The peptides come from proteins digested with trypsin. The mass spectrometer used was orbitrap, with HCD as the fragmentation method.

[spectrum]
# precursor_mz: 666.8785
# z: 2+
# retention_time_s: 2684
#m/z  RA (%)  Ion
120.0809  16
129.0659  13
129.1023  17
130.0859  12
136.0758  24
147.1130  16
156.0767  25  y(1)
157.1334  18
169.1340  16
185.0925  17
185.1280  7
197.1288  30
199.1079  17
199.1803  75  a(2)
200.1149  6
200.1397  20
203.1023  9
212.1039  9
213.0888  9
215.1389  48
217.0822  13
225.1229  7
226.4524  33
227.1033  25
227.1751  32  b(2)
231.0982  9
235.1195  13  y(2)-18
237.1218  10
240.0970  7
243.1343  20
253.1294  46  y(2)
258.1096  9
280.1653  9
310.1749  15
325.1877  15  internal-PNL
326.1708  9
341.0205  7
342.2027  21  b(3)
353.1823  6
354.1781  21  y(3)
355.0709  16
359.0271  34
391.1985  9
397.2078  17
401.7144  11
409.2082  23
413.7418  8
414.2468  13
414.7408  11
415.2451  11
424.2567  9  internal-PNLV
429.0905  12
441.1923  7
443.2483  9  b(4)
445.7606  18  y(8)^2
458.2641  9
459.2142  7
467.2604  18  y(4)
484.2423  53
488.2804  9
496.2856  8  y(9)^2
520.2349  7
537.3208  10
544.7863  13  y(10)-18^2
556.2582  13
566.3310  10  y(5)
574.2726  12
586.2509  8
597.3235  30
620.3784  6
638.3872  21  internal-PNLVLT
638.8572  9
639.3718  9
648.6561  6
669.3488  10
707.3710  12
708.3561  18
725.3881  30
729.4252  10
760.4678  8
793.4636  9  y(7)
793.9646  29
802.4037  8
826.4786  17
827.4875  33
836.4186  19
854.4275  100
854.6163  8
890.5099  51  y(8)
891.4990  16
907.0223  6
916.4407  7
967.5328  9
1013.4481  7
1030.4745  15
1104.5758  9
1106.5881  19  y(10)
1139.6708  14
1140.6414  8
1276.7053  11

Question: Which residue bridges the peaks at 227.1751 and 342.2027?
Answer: Here the gap is 115.0276, a match for aspartate (D) with its residue mass of 115.0269.

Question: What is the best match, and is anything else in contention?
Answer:
  LLDTPNLVLTPH 0.99

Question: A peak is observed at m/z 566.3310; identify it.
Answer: The m/z 566.3310 peak is y(5), meaning the last 5 residues (VLTPH), charge 1+.

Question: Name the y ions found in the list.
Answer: y1, y2, y3, y4, y5, y7, y8, y9 and y10.

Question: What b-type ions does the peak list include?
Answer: b2, b3 and b4.

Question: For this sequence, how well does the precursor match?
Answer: The m/z should be 666.8797 in theory, so the error is -1.8 ppm.